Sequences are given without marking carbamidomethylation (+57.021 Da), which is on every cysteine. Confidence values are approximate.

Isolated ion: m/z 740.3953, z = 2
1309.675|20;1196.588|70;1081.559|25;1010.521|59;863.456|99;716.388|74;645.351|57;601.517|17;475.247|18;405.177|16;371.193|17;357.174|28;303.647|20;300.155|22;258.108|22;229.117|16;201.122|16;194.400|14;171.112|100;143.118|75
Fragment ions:
mz,ion
475.247,y4
645.351,y6
716.388,y7
863.456,y8
1010.521,y9
1081.559,y10
1196.588,y11
1309.675,y12
171.112,b2
201.122,y2-NH3
143.118,a2
229.117,int ID
258.108,int EQ
300.155,int IDA
Best candidate: AVIDAFFAGLEQAK
How sure: 0.99
Other contenders: n/a
Precursor error: -0.6 ppm
Bonds covered: 8 of 13
Protein: Transaldolase (tal, A0A9R0NVB3)
Residues: 175-188
Taxon: Amycolatopsis mediterranei
Neutral mass: 1478.776 Da

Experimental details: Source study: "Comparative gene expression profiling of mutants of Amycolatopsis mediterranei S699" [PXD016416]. Sample from Amycolatopsis mediterranei S699. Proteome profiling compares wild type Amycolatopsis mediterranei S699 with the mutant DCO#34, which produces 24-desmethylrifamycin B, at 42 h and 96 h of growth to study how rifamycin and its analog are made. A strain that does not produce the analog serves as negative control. enzyme=trypsin. MS used: Q Exactive.